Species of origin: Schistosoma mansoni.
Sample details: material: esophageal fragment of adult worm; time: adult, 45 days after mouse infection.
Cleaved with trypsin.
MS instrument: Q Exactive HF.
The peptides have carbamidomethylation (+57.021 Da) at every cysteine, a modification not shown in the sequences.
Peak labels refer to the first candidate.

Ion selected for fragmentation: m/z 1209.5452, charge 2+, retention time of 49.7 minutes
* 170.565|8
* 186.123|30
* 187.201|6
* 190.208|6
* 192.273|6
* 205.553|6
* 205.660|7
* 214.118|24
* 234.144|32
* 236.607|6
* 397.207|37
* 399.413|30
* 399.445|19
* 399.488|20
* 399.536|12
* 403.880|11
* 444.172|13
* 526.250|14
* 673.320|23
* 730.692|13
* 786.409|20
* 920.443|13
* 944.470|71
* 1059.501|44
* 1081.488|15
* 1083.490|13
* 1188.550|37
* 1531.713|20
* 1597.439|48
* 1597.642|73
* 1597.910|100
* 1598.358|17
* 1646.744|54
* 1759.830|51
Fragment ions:
234.144 → y2
397.207 → y3
526.250 → y4
673.320 → y5
786.409 → y6
944.470 → y8
1059.501 → y9
1188.550 → y10
1531.713 → y13
1646.744 → y14
1759.830 → y15
214.118 → b2
444.172 → b4
186.123 → a2
Peptide call: NVDDSQLDTNKEDGTLFEYSK
ID confidence: confident, 99%
Chemical formula: C102H156N26O42 | Neutral mass: 2417.076 Da